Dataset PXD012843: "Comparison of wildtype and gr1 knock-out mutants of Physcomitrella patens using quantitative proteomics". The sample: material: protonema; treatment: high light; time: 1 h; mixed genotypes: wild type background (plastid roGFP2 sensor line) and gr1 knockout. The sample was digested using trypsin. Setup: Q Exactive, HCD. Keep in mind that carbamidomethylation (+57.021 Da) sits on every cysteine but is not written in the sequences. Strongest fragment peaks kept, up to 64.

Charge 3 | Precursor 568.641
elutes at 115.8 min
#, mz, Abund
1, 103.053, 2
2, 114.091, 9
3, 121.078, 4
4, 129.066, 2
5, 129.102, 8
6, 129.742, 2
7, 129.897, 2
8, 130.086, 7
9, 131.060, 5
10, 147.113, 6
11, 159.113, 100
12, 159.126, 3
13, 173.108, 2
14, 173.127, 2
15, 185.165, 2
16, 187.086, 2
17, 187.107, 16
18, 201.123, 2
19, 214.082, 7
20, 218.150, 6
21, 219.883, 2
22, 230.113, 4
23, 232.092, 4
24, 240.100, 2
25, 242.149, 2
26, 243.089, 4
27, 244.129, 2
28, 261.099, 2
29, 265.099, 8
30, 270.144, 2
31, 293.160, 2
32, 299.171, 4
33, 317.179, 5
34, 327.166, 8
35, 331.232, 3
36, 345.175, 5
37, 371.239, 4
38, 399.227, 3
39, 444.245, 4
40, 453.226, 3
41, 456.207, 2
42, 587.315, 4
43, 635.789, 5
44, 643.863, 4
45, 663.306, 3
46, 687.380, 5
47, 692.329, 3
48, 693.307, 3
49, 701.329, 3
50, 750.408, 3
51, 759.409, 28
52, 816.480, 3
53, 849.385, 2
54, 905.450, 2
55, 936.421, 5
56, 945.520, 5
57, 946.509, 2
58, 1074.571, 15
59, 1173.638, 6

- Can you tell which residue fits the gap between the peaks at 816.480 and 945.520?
  The spacing of 129.040 matches glutamate (E), whose residue mass is 129.043.

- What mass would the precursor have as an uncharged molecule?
  The value is 1702.901 Da, the product of (m/z − 1.00728) and 3.

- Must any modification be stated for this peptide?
  None.

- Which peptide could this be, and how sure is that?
  SVGSSLVEEDKIELAK
Chance of being right: 99%

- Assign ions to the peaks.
  y1-H2O = 129.10 | y1-NH3 = 130.09 | y1 = 147.11 | a2 = 159.11 | b2 = 187.11 | y2-NH3 = 201.12 | int GSS-H2O = 214.08 | y2 = 218.15 | int GSS = 232.09 | b3 = 244.13 | y3 = 331.23 | int GSSL = 345.18 | y10^2+ = 587.32 | y11^2+ = 643.86 | y12^2+ = 687.38 | y14-H2O^2+ = 750.41 | y14^2+ = 759.41 | y7 = 816.48 | y8 = 945.52 | y9 = 1074.57 | y10 = 1173.64

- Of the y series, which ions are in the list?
  y1, y2, y3, y7, y8, y9, y10, y11, y12 and y14.

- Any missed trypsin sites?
  1 missed: after K11.

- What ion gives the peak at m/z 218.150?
  Identity of m/z 218.150: y2 - the last 2 residues (AK), charge 1+.